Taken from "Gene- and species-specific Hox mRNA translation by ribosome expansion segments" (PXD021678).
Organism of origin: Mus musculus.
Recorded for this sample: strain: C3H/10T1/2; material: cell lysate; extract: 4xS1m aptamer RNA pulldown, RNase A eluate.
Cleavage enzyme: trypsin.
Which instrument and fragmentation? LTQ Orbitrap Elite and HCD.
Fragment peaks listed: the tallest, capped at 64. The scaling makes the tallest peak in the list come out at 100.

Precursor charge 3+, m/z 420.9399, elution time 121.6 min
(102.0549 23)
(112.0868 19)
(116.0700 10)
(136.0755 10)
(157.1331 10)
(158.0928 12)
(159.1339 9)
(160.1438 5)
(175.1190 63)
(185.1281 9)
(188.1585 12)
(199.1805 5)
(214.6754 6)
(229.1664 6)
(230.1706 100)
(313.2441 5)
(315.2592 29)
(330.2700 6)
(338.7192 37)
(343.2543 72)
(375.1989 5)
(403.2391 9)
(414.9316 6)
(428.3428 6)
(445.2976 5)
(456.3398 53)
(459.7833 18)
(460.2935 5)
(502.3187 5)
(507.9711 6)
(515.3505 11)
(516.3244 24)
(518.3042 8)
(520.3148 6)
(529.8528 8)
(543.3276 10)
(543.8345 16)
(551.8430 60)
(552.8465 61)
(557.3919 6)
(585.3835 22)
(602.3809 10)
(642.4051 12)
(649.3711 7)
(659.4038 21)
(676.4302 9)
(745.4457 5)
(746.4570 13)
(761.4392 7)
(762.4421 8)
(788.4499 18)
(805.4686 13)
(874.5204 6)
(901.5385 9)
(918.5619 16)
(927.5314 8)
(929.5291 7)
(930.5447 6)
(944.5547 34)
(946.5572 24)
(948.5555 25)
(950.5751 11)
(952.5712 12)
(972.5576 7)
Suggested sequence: [TMT6plex]-LIEGSK[TMT6plex]R
ID confidence: firm
Competing matches: n/a
Modified residues: a TMT 6/10/11-plex tag on the N-terminus and a TMT 6/10/11-plex tag on K6
Molecular formula: C50[13C]8H103N13[15N]2O15
Calculated mass: 1259.7967 Da
Precursor error: +0.9 ppm
Share of listed intensity explained: 56%
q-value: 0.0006
From protein: Serine/arginine-rich splicing factor 5 (Srsf5, O35326)
Residues: 176-182
Organism: Mus musculus
Neutral mass: 1259.798 Da
Order not shown by the fragments: S5-K6
Annotated peaks: 102.0549: imm. E | 112.0868: imm. R-NH3 | 158.0928: y1-NH3 | 175.1190: y1 | 230.1706: intact tag | 315.2592: a1 | 338.7192: y4++ | 343.2543: b1 | 403.2391: y5++ | 414.9316: parent-H2O+++ | 428.3428: a2 | 445.2976: int(SK[TMT6plex]) | 456.3398: b2 | 459.7833: y6++ | 502.3187: int(GSK[TMT6plex]) | 515.3505: y2-NH3 | 557.3919: a3 | 585.3835: b3 | 602.3809: y3-NH3 | 642.4051: b4 | 659.4038: y4-NH3 | 676.4302: y4 | 788.4499: y5-NH3 | 805.4686: y5 | 901.5385: y6-NH3 | 918.5619: y6